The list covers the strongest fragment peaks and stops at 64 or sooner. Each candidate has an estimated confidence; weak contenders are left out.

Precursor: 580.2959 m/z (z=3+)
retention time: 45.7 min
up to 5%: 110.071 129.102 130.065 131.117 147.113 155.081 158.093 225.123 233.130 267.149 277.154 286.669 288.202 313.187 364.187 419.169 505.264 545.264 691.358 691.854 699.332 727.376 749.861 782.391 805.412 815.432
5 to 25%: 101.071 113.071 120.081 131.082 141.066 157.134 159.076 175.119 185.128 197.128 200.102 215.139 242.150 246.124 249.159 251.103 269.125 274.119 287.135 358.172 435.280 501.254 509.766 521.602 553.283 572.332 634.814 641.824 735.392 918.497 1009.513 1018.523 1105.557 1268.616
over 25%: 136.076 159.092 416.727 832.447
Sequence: GTQALYSWPYHFLR (prob. 0.99)
Modifications: none
Calculated mass: 1737.8627 Da
Matched intensity: 81%
Bond coverage: 11 of 13
Observed mass: 1737.866 Da
Order not shown by the fragments: G1-T2, H11-F12
Matched peaks:
101.071	immonium Q
110.071	immonium H
120.081	immonium F
131.082	a2
136.076	immonium Y
141.066	b2-H2O
157.134	int AL-CO
158.093	y1-NH3
159.076	b2
159.092	immonium W
175.119	y1
185.128	int AL
200.102	int QA
246.124	int SW-CO
249.159	int LY-CO
251.103	int YS
269.125	b3-H2O
274.119	int SW
277.154	int LY
286.669	y4^2+
287.135	b3
288.202	y2
313.187	int QAL
358.172	b4
364.187	int LYS
416.727	y6^2+
501.254	y7-NH3^2+
509.766	y7^2+
553.283	y8^2+
572.332	y4
634.814	y9^2+
691.358	y10^2+
691.854	y10^2+ M+1
735.392	y5
782.391	y12-NH3^2+
832.447	y6
1018.523	y7
1105.557	y8
1268.616	y9

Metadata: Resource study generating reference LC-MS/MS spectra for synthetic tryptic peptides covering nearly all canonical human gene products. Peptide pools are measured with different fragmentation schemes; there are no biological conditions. The spectra were recorded with HCD fragmentation. Material: synthetic peptides.